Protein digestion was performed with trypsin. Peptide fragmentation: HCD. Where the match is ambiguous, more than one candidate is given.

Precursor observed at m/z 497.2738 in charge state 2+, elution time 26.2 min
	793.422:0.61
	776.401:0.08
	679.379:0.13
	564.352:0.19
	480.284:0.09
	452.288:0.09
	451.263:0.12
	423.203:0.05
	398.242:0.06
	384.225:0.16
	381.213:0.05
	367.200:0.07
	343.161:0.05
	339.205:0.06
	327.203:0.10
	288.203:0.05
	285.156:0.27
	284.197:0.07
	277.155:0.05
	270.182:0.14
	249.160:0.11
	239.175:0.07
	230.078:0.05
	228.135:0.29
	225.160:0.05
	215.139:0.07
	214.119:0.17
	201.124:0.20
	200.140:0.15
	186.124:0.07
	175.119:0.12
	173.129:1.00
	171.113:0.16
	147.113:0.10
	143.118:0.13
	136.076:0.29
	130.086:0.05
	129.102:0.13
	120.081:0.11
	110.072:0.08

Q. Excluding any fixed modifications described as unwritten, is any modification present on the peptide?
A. No, none.

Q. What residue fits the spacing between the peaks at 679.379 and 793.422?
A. The peaks are 114.043 apart, matching asparagine (N) with residue mass 114.043.

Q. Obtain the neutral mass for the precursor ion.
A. 992.533 Da, the result of (m/z minus 1.00728) times 2.

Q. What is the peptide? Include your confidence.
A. SINDIYLR
Confidence in the match: 99%

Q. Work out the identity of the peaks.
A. a2 (173.129); y6 (793.422); imm. Y (136.076); int. IN (228.135); b2 (201.124); y4 (564.352); int. IN-CO (200.140); y5 (679.379); y3 (451.263); y1 (175.119); int. IY-CO (249.160); y6-NH3 (776.401); int. IND (343.161); int. ND (230.078); y2 (288.203); int. IY (277.155)